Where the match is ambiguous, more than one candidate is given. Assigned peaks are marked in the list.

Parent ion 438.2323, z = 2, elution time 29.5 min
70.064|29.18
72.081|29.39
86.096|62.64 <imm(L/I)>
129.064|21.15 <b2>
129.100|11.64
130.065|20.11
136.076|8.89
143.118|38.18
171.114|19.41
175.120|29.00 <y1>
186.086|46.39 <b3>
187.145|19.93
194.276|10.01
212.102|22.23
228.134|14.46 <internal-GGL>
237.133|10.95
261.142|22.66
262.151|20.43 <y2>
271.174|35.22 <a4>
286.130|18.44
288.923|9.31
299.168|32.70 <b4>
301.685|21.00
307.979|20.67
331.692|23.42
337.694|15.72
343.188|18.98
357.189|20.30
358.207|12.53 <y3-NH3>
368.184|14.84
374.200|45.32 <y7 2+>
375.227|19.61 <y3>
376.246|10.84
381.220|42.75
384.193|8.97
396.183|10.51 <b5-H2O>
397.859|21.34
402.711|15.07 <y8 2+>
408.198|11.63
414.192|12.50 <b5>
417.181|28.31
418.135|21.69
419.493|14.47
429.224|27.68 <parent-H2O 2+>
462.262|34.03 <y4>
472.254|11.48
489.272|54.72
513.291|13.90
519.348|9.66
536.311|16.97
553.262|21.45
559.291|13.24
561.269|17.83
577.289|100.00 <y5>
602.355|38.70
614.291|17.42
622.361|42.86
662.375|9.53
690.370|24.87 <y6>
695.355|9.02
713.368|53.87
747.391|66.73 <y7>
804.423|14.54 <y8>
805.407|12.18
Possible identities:
- AGGLN(deam)SLSR (99%)
PTMs: deamidation on N5
Chemical formula: C35H62N12O14
Precursor mass error: -0.9 ppm
Share of listed intensity explained: 42%
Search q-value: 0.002
Stretches of unproven order: none

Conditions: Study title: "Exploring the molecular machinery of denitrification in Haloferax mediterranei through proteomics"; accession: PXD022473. The specimen is from Haloferax mediterranei ATCC 33500. Conditions of this sample: strain: R-4 (ATCC 33500); material: membrane fraction (detergent micelles); genotype: wild type; treatment: anaerobic with 50 mM nitrate (denitrifying); time: 6 days anaerobic incubation; medium: 20% salt water with 0.5% yeast extract; extract: Triton X-100 solubilised membrane proteins; method: reversed-phase peptide LC, positive ESI QTOF, Auto MS/MS. For digestion, trypsin was used. The fragments were produced by CID.